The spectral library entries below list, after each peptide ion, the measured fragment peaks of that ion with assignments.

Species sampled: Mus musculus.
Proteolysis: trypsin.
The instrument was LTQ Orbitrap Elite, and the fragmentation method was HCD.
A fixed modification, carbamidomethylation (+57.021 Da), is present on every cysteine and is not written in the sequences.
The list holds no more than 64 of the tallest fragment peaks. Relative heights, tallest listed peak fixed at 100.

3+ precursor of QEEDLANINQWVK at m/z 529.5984
- 129.10	19 = y1-H2O
- 130.09	32 = y1-NH3
- 147.11	52 = y1
- 157.10	20
- 159.09	36 = imm(W)
- 167.08	13
- 181.54	25
- 183.11	17
- 185.09	33
- 185.16	36
- 186.09	16 = int(AN)
- 195.08	12
- 200.14	19
- 201.12	15
- 212.10	15
- 226.08	17
- 231.06	31
- 240.10	19 = b2-H2O
- 241.08	45 = b2-NH3
- 243.11	59 = int(NQ)
- 245.08	27 = int(ED)
- 246.18	30 = y2
- 254.15	12
- 258.11	19 = b2
- 287.15	12
- 310.10	15
- 338.10	15
- 345.10	46
- 347.23	12
- 355.13	12
- 356.11	13
- 356.19	17 = int(INQ)
- 370.13	16 = b3-NH3
- 397.14	13
- 425.13	33
- 429.19	51 = int(NQW)
- 432.26	52 = y3
- 442.16	13
- 467.14	30
- 484.17	88 = b4-H2O
- 485.15	61 = b4-NH3
- 502.18	49 = b4
- 512.16	12
- 542.31	12 = y4-H2O
- 543.30	20
- 560.33	25 = y4
- 587.27	18 = a5
- 597.25	35 = b5-H2O
- 598.25	22
- 615.26	48 = b5
- 657.34	32 = y5-NH3
- 668.29	23 = b6-H2O
- 674.36	100 = y5
- 685.33	12
- 686.31	18 = b6
- 782.33	12 = b7-H2O
- 783.32	14 = b7-NH3
- 787.45	29 = y6
- 797.44	22
- 800.34	12 = b7
- 846.49	61
- 885.47	12
- 901.49	38 = y7
- 959.58	13
Chance of being right: 99%

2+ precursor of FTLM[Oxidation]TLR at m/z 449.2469
- 110.07	3
- 116.07	1
- 117.97	1
- 120.08	100 = imm(F)
- 129.10	9
- 130.09	3
- 136.08	2
- 147.11	3
- 158.09	4 = y1-NH3
- 159.09	3
- 169.13	3
- 171.08	1
- 171.11	2
- 175.12	18 = y1
- 176.11	42
- 180.10	3
- 181.53	3
- 183.15	5
- 186.09	7
- 187.14	15 = int(TL-CO)
- 197.13	5 = int(TL-H2O)
- 203.12	1
- 215.14	5 = int(TL)
- 221.13	27 = a2
- 225.12	1
- 231.11	10 = b2-H2O
- 249.10	2
- 249.12	8 = b2
- 254.15	2
- 261.12	2 = int(LM[Oxidation])
- 271.18	4 = y2-NH3
- 280.17	3
- 288.20	5 = y2
- 298.18	3
- 344.20	1 = b3-H2O
- 371.24	2 = y3-H2O
- 372.23	2 = y3-NH3
- 389.25	18 = y3
- 397.22	3
- 445.26	4
- 454.28	2
- 455.26	3
- 472.29	31 = y4-CH4SO
- 493.20	1
- 515.29	4
- 536.29	22 = y4
- 542.34	1
- 568.35	3
- 585.27	3
- 585.37	55 = y5-CH4SO
- 606.28	2
- 642.39	2
- 649.37	19 = y5
- 668.41	4
- 686.42	32 = y6-CH4SO
- 696.40	6
- 719.37	2
- 720.59	1
- 732.41	2 = y6-H2O
- 748.52	2
- 750.42	13 = y6
- 785.39	3
Chance of being right: 99%

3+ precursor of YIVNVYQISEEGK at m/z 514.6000
- 119.05	6
- 129.10	10 = y1-H2O
- 130.09	3 = y1-NH3
- 136.08	100 = imm(Y)
- 147.11	5 = y1
- 169.10	3
- 173.09	4
- 181.10	3
- 185.17	2
- 186.12	12 = y2-H2O
- 189.09	4 = int(SE-CO)
- 196.14	2
- 197.13	4
- 199.07	3 = int(SE-H2O)
- 201.09	4
- 204.13	21 = y2
- 214.12	24 = int(VN)
- 217.08	8 = int(SE)
- 230.08	3
- 235.14	2 = int(VY-CO)
- 249.16	27 = a2
- 259.09	2 = int(EE)
- 263.14	2 = int(VY)
- 268.17	2
- 277.15	17 = b2
- 292.13	6 = int(YQ)
- 303.21	3
- 312.16	5
- 313.19	11 = int(VNV)
- 315.17	15 = y3-H2O
- 327.20	5 = int(IVN)
- 331.20	3
- 333.18	14 = y3
- 346.13	4 = int(SEE)
- 376.22	7 = b3
- 377.18	9 = int(NVY)
- 386.70	2 = y7-H2O++
- 391.20	3 = int(VYQ)
- 426.27	4 = int(IVNV)
- 431.23	3
- 444.21	7 = y4-H2O
- 445.25	2
- 459.22	2
- 462.22	6 = y4
- 473.24	2 = b4-NH3
- 476.25	4 = int(VNVY)
- 490.27	15 = b4
- 531.24	2 = y5-H2O
- 544.31	4
- 549.25	38 = y5
- 561.34	5 = a5
- 572.31	5 = b5-NH3
- 586.39	2
- 587.35	2
- 589.33	15 = b5
- 644.31	2
- 662.34	23 = y6
- 686.43	4
- 715.43	3
- 772.38	4 = y7-H2O
- 773.37	15 = y7-NH3
- 790.40	7 = y7
- 828.52	2
- 953.46	4 = y8
Chance of being right: 99%

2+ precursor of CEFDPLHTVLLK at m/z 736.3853
- 110.07	55 = imm(H)
- 120.08	50 = imm(F)
- 127.09	11
- 129.10	29 = y1-H2O
- 130.09	18 = y1-NH3
- 133.04	29 = a1
- 136.08	21
- 147.11	34 = y1
- 171.08	22
- 171.15	13
- 175.12	37
- 181.53	36
- 183.15	17
- 187.14	58
- 195.09	11
- 199.05	11
- 199.07	23
- 201.12	14
- 215.14	31
- 228.14	10
- 235.11	71
- 260.20	19 = y2
- 262.09	56 = a2
- 263.10	25
- 290.08	100 = b2
- 332.12	24
- 344.19	20
- 360.20	13
- 401.38	10
- 415.22	10
- 437.15	16 = b3
- 464.26	13
- 527.06	11
- 530.31	15
- 548.32	12 = int(PLHTV)
- 552.17	10 = b4
- 602.32	13
- 643.40	11
- 661.41	25 = int(PLHTVL)
- 694.35	26
- 708.34	16
- 710.46	15 = y6
- 711.35	11
- 715.41	18
- 718.34	11
- 732.36	12
- 807.43	20
- 830.44	23
- 920.59	52 = y8
- 922.45	20
- 923.49	14
- 941.48	18
- 958.50	42
- 959.49	12
- 1033.51	18
- 1035.62	19 = y9
- 1051.50	20
- 1057.57	23
- 1099.49	11 = b9
- 1122.53	16
- 1128.60	22
- 1182.71	12
- 1209.57	37
- 1257.65	23
Chance of being right: 99%